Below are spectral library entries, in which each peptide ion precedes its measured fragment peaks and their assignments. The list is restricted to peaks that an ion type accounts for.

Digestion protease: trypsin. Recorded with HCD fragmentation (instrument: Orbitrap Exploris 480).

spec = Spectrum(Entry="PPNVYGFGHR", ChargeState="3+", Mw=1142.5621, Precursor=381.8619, mz_array=np.array([110.071,120.081,136.076,156.592,158.092,175.119,177.102,184.109,185.103,195.088,212.103,258.638,309.156,311.172,312.178,352.173,369.200,380.229,408.225,516.267,556.261,573.289,600.315,611.285,628.309,736.352,835.421,949.463]), intensity_array=np.array([14.9,84.5,100.0,6.5,5.2,29.3,6.2,4.6,11.0,6.8,25.7,6.3,27.7,9.4,10.2,6.2,58.3,36.7,47.0,19.2,6.5,62.3,3.4,4.0,11.8,25.0,11.2,10.3]), ann=["imm(H)","imm(F)","imm(Y)","y2++","y1-NH3","y1","b2-H2O","internal PN-CO","y3++","internal GH","internal PN","y4++","b3","internal PNV","y2","y3-NH3","y3","a4","b4","y4","y5-NH3","y5","a6","b6-NH3","b6","y6","y7","y8"])
Probability: 99%

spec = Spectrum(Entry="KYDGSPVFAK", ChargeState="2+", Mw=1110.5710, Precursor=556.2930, mz_array=np.array([120.081,129.102,130.086,136.076,147.113,169.133,197.129,200.139,201.123,218.150,247.144,274.156,275.140,292.166,344.197,365.218,407.193,415.236,533.234,547.783,551.246,561.339,648.376,705.393,719.375,729.355,747.367,820.420,894.434,965.471,983.483]), intensity_array=np.array([26.6,100.0,17.5,15.5,27.0,5.4,7.6,3.8,3.3,14.4,7.7,2.3,2.7,3.2,4.5,16.8,3.0,2.2,2.5,6.9,6.9,14.3,2.2,13.8,3.3,2.2,14.0,27.9,5.7,4.7,27.2]), ann=["imm(F)","y1-H2O","y1-NH3","imm(Y)","y1","internal PV-CO","internal PV","y2-H2O","y2-NH3","y2","internal VF","b2-H2O","b2-NH3","b2","y7-H2O++","y3","b3","internal PVFA","b5-H2O","parent-NH3++","b5","y5","y6","y7","a7","b7-H2O","b7","y8","b8","b9","y9"])
Probability: 99%

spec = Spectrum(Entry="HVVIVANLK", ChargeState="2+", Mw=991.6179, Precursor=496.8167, mz_array=np.array([110.071,129.102,130.086,147.113,185.165,209.140,213.160,237.135,260.197,285.156,312.228,318.193,336.203,357.213,374.240,398.240,445.277,449.288,544.345,548.356,619.393,657.428,733.432,756.497,855.566]), intensity_array=np.array([100.0,65.5,31.1,45.8,5.1,77.9,8.5,50.1,16.5,6.3,10.0,12.6,11.9,5.2,10.0,5.8,13.6,10.4,12.3,9.7,10.8,11.7,6.0,36.8,11.6]), ann=["imm(H)","y1-H2O","y1-NH3","y1","internal VI-CO","a2","internal VI","b2","y2","internal VAN","internal VVI","b3-H2O","b3","y3-NH3","y3","internal IVAN","y4","b4","y5","b5","b6","y6","b7","y7","y8"])
Probability: 99%